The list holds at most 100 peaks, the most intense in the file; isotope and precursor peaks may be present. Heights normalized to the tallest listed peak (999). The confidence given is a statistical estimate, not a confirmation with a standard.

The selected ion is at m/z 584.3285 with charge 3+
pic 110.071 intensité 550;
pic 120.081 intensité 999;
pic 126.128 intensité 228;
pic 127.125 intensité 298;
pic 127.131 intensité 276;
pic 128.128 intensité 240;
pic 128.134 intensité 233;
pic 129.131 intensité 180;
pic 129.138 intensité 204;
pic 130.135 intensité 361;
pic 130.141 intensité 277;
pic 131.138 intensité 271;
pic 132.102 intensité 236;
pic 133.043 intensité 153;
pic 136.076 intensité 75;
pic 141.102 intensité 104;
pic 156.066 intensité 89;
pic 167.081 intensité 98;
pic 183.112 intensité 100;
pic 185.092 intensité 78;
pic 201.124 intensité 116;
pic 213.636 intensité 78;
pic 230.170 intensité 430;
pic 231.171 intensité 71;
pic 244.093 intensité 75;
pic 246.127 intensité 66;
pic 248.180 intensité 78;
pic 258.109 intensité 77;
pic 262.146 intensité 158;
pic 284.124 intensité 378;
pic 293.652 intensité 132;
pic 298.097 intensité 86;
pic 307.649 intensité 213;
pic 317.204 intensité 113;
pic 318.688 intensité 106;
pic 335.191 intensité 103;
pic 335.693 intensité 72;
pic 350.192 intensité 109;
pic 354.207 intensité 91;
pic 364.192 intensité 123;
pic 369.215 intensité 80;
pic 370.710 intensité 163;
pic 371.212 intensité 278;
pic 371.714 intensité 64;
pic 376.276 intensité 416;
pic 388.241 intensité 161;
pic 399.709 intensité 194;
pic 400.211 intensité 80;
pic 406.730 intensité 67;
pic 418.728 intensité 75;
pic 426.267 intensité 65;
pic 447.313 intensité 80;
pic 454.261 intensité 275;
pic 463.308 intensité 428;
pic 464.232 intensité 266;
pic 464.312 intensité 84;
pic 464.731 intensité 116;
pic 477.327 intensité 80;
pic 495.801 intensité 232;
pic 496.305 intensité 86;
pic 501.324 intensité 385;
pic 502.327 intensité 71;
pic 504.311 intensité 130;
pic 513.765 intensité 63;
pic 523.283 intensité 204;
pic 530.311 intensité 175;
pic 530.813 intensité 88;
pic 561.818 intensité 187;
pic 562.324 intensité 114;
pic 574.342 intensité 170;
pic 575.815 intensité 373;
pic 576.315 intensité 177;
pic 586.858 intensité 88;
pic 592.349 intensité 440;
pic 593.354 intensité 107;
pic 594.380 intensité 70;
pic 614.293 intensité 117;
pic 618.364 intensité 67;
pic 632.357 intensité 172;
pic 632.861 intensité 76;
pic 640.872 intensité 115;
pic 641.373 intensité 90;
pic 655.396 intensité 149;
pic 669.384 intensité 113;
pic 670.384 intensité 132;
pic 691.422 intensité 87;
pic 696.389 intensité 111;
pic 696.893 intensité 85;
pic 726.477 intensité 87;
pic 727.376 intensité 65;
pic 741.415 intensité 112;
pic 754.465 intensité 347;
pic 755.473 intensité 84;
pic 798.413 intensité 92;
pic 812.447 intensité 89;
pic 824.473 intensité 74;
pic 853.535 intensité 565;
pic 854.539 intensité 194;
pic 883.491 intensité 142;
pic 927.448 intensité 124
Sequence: [TMT6plex]-SALPGVVHC[Carbamidomethyl]LQEVL
Posterior probability: 99%
Modified residues: a TMT 6/10/11-plex tag on the N-terminus and carbamidomethylation on C9 | Mass error: -0.8 ppm | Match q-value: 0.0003 | From protein: Retinol-binding protein 3 (RBP3, P10745) | Species: Homo sapiens | Measured neutral mass: 1749.964 Da | Stretches of unproven order: P4-G5, E12-V13
Identified fragments:
mz,ion
853.535,b7
110.071,immonium H
230.170,whole tag
501.324,b3
575.815,b9^2
130.135,reporter ion
754.465,b6
127.125,reporter ion
130.141,reporter ion
127.131,reporter ion
131.138,reporter ion
128.128,reporter ion
132.102,y1
128.134,reporter ion
495.801,b8^2
126.128,reporter ion
129.138,reporter ion
854.539,b7 isotope
129.131,reporter ion
576.315,b9^2 isotope
632.357,b10^2
388.241,b2
133.043,immonium C(cam)
655.396,b5
317.204,b1
696.389,b11^2
496.305,b8^2 isotope
696.893,b11^2 isotope
755.473,b6 isotope
632.861,b10^2 isotope
502.327,b3 isotope
231.171,whole tag isotope

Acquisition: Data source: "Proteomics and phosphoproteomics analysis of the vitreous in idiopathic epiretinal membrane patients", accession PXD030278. The specimen is from Homo sapiens. Conditions of this sample: material: vitreous humor. enzyme=trypsin. Fragmentation by HCD; spectra measured on Orbitrap Exploris 480.